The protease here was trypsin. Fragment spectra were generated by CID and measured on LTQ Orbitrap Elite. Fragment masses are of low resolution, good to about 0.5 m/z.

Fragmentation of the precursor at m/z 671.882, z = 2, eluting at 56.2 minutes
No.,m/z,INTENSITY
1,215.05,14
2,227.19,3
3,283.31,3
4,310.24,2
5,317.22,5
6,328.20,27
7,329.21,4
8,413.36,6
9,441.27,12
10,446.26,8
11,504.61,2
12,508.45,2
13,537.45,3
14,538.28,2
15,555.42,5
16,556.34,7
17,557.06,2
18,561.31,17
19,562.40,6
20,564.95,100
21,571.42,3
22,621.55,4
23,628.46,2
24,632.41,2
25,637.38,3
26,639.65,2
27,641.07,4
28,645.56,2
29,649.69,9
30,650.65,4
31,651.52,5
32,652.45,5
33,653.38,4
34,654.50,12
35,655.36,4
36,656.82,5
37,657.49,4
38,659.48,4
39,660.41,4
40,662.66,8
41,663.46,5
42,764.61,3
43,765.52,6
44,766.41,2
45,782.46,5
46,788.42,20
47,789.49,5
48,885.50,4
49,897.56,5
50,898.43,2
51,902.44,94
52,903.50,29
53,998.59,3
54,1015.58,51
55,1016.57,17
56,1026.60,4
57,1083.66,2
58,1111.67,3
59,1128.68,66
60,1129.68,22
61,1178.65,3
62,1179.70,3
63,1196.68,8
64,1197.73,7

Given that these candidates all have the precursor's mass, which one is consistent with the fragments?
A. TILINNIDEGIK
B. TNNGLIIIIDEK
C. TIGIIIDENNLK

A - TILINNIDEGIK.

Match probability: 99%
Peaks accounted for: 317.22 (y3); 446.26 (y4); 561.31 (y5); 788.42 (y7); 902.44 (y8); 1015.58 (y9); 1128.68 (y10); 564.95 (y10++); 215.05 (b2); 328.20 (b3); 441.27 (b4); 555.42 (b5); 782.46 (b7); 897.56 (b8); 1026.60 (b9); 1083.66 (b10); 1196.68 (b11); 885.50 (y8-NH3); 1111.67 (y10-NH3); 310.24 (b3-H2O); 537.45 (b5-H2O); 652.45 (b6-NH3); 765.52 (b7-NH3); 1178.65 (b11-H2O); 1179.70 (b11-NH3); 413.36 (a4); 562.40 (y5 M+1); 766.41 (b7-NH3 M+1); 789.49 (y7 M+1); 898.43 (b8 M+1); 903.50 (y8 M+1); 1016.57 (y9 M+1); 1129.68 (y10 M+1); 1197.73 (b11 M+1)